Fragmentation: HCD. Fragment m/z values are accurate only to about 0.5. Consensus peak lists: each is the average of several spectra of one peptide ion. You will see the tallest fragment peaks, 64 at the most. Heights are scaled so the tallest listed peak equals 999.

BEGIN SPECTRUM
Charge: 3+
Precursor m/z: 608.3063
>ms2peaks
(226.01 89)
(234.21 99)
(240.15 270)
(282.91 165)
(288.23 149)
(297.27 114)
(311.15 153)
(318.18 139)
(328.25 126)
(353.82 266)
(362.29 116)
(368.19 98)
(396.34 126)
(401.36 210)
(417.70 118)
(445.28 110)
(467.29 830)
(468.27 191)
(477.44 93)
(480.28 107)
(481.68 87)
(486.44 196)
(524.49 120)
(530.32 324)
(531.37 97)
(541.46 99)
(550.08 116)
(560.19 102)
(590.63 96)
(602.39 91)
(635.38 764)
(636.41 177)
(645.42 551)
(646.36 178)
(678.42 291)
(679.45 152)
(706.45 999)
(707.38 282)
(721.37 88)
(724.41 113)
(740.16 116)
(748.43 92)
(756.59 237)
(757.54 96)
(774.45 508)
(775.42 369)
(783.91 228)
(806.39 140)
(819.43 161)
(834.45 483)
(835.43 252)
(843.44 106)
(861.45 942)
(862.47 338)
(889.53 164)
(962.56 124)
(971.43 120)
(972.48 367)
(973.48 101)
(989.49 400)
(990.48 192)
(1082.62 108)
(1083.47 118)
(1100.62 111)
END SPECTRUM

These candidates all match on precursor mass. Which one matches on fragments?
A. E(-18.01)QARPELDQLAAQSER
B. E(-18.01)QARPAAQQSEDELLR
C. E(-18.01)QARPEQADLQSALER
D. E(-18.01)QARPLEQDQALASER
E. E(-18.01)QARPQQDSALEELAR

B: E(-18.01)QARPAAQQSEDELLR. In terms of matched b and y ions, the counts are 10 for A, 22 for B, 9 for C, 13 for D and 9 for E.

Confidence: confident
Peak identities: 234.21 b4++, 240.15 b2, 282.91 b5++, 288.23 y2, 311.15 b3, 318.18 b6++, 353.82 b7++, 401.36 y3, 417.70 b8++, 467.29 b4, 468.27 b4 13C, 530.32 y4, 531.37 y4 13C, 602.39 precursor-H2O+++, 635.38 b6, 636.41 b6 13C, 645.42 y5, 646.36 y5 13C, 678.42 a7, 706.45 b7, 707.38 b7 13C, 774.45 y6, 834.45 b8, 835.43 b8 13C, 843.44 y7-H2O, 861.45 y7, 862.47 y7 13C, 962.56 b9, 989.49 y8, 990.48 y8 13C, 1100.62 y9-NH3